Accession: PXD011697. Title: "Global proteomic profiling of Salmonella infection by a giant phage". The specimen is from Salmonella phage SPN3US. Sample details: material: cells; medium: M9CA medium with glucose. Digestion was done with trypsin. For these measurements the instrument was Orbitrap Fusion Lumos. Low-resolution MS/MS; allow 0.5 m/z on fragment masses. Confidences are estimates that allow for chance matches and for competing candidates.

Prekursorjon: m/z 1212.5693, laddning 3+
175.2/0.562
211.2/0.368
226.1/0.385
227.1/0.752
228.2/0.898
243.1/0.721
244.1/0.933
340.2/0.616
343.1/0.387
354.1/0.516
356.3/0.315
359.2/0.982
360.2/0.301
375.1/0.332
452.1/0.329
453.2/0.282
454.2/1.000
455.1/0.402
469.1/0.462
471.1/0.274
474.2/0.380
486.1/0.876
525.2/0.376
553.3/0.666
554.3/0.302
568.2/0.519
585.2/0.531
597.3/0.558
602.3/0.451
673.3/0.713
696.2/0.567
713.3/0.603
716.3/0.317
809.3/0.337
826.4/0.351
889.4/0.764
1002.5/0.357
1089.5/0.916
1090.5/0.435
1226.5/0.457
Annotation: 175.2 is y1; 359.2 is y3; 474.2 is y4; 602.3 is y5; 673.3 is y6; 889.4 is y8; 1002.5 is y9; 1089.5 is y10; 1226.5 is y11; 343.1 is b3; 471.1 is b4; 585.2 is b5; 713.3 is b6; 826.4 is b7; 228.2 is b2 or y2-H2O; 360.2 is y3 13C; 1090.5 is y10 13C
Peptide: VQDQNQIPELNVYQC(cam)GTYQMHSLSEAQDIAR
Probability: 99%
Other candidates: n/a
Formula: C153H239N45O54S2 | Intensity explained: 44% | Order taken from the database: V1-D3, P8-M20, S24-E25, I29-A30